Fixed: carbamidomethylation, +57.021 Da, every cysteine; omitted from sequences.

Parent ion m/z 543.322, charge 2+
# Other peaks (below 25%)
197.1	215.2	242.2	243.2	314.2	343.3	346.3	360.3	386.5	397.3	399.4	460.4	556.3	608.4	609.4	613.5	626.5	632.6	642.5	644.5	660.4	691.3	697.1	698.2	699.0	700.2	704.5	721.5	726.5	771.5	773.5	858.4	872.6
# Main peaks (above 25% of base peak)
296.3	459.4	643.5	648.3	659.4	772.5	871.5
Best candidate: LTVIEGINAR (99%)
Theoretical neutral mass: 1084.6241 Da
Backbone bonds with an ion: 6 of 9
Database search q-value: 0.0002
Species: Bdellovibrio bacteriovorus
Precursor neutral mass: 1084.629 Da
Order not shown by the fragments: L1-T2, N8-R10
Matched peaks: 360.3 y3, 659.4 y6, 772.5 y7, 871.5 y8, 215.2 b2, 314.2 b3, 556.3 b5, 613.5 b6, 726.5 b7, 343.3 y3-17, 642.5 y6-17, 197.1 b2-18, 296.3 b3-18, 399.4 a4, 660.4 y6 M+1, 773.5 y7 M+1, 872.6 y8 M+1

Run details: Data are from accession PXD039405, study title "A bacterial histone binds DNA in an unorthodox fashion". Conditions of this sample: organism: Bdellovibrio bacteriovorus; material: cells; extract: sucrose gradient top fraction (soluble cytosolic proteins); method: LTQ Orbitrap Velos, CID, 120 min stepped gradient. The digestion used trypsin. Acquired with CID fragmentation. Expect fragment mass errors of up to 0.5 m/z.